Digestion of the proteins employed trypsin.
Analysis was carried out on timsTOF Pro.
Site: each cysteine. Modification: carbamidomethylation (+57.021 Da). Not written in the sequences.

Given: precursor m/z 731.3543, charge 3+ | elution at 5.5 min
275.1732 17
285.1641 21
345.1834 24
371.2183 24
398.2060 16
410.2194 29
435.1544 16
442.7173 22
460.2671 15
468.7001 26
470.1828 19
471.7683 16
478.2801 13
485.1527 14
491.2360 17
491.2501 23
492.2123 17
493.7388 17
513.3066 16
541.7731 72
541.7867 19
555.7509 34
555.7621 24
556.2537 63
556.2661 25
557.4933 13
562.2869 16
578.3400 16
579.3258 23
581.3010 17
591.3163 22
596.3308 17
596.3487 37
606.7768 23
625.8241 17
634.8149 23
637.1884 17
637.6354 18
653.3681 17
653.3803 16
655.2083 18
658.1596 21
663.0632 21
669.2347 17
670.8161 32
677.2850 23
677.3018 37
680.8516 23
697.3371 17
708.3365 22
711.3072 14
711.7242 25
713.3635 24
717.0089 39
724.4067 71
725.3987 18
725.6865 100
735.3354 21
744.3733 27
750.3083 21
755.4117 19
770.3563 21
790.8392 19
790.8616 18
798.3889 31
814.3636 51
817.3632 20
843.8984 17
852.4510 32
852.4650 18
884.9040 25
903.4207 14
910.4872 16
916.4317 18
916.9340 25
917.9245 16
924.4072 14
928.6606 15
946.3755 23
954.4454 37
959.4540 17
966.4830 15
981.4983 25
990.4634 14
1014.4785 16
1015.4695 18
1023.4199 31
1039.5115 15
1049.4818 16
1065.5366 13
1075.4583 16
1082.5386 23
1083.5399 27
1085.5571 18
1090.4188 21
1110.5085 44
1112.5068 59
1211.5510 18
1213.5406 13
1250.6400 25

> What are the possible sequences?
QRPLTQQETPAQHDAESQK 99%

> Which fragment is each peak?
  275.17 y2
  285.16 b2
  345.18 y3-NH3
  478.28 b4-NH3
  491.25 y4
  541.79 b9++
  555.76 y10++
  556.27 y10++ isotope
  562.29 y5
  578.34 b5-H2O
  579.33 b5-NH3
  581.30 b10-H2O++
  596.35 b5
  625.82 b11++
  670.82 y12++
  677.30 y6
  680.85 b12-H2O++
  724.41 b6
  725.69 precursor-NH3+++
  814.36 y7
  852.47 b7
  924.41 y8-H2O
  954.45 y17++
  959.45 b17++
  981.50 b8
  1014.48 b18-H2O++
  1065.54 b9-NH3
  1082.54 b9
  1083.54 b9 isotope
  1110.51 y10
  1211.55 y11
  1250.64 b11

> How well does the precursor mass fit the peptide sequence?
The error is -9.4 ppm relative to the theoretical m/z of 731.3612.

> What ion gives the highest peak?
At m/z 725.6865: precursor-NH3+++, corresponding to the whole peptide after loss of ammonia.

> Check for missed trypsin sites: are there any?
Zero.